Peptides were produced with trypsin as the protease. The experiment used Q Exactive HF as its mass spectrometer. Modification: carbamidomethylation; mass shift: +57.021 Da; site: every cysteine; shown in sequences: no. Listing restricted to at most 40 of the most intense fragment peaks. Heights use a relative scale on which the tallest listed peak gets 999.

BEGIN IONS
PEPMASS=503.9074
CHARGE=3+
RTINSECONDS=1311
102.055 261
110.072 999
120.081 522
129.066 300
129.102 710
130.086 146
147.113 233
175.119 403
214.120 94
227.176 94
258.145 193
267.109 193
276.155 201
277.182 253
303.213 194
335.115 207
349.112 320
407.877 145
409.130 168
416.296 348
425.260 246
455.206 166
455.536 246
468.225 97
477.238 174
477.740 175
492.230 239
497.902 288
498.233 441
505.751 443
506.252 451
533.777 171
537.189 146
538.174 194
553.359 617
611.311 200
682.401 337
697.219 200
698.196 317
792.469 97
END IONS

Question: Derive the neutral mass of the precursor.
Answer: Result 1508.700 Da; calc: (m/z − 1.00728) × 3.

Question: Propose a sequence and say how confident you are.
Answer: QCHECIEHIRK
Match probability: 0.99

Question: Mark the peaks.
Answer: Imm-E at 102.055, Imm-H at 110.072, y(1)-H2O at 129.102, y(1)-NH3 at 130.086, y(1) at 147.113, int HE at 267.109, y(4)++ at 277.182, y(2) at 303.213, b(5)-H2O++ at 349.112, y(9)+++ at 407.877, b(3)-NH3 at 409.130, y(3) at 416.296, parent-H2O+++ at 497.902, parent-NH3+++ at 498.233, y(8)-H2O++ at 533.777, b(4)-H2O at 537.189, b(4)-NH3 at 538.174, y(4) at 553.359, y(9)++ at 611.311, y(5) at 682.401, b(5)-H2O at 697.219, b(5)-NH3 at 698.196